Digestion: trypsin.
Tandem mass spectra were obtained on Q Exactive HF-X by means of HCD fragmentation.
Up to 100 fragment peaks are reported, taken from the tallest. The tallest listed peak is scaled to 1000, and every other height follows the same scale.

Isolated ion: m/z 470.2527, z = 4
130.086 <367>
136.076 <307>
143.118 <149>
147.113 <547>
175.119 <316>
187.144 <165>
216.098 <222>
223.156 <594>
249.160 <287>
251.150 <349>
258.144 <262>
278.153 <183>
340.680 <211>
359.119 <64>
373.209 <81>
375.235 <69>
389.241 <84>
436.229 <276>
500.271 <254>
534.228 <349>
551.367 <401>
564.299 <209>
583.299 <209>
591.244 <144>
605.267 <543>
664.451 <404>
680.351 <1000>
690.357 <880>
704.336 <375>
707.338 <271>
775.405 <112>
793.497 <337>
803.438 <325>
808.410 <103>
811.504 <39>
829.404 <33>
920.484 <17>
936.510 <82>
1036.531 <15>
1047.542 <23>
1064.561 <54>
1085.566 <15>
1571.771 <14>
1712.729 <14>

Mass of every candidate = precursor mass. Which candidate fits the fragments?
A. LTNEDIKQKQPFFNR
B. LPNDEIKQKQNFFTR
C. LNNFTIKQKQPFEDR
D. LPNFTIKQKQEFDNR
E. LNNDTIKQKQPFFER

The answer is A, LTNEDIKQKQPFFNR. Matching b and y ions: 9 for A, 1 for B, 2 for C, 1 for D and 1 for E.

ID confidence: secure, 99%
Identified fragments: y1 (175.119); a2 (187.144); y5++ (340.680); int. NED (359.119); y3 (436.229); y4 (583.299); y5 (680.351); y12++ (775.405); y6 (808.410); y7 (936.510); y8-NH3 (1047.542); y8 (1064.561)
Likely interfering peptide: RFDDAVVQSDMK/3 at m/z 470.89, with y1 (147.113); y2 (278.153); b4 (534.228); b5 (605.267); b6 (704.336); y6 (707.338)